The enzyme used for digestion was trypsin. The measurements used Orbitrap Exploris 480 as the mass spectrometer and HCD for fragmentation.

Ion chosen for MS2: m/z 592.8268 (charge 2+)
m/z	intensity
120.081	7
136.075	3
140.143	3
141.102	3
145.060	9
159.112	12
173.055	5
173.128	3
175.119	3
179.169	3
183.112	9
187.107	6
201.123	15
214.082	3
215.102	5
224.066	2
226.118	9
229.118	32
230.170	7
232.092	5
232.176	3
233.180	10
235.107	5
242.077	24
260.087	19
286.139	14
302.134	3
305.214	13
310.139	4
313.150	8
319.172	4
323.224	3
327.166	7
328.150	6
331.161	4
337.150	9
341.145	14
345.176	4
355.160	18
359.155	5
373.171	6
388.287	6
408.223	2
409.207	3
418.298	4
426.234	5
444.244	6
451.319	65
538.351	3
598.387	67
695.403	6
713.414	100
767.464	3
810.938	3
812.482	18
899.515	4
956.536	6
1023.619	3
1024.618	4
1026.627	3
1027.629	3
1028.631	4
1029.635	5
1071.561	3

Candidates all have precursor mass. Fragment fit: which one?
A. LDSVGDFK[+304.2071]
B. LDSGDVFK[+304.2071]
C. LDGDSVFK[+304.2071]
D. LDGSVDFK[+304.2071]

Answer: D
b and y ions that find a matching peak: 6 for A, 7 for B, 7 for C and 10 for D.

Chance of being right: 0.99
Marked peaks: y3 (713.414), y2 (598.387), y1 (451.319), b2 (229.118), internal DGS-H2O (242.077), internal DGS (260.087), y4 (812.482), b4-H2O (355.160), a2 (201.123), b3 (286.139), whole tag (305.214), internal SV-CO (159.112), internal GS (145.060), F immonium (120.081), y3-H2O (695.403), b4 (373.171), y6 (956.536), internal SV (187.107), internal VD (215.102), internal DG (173.055), internal DGSV (359.155), a4 (345.176), y5 (899.515), internal SVD (302.134), y7 (1071.561)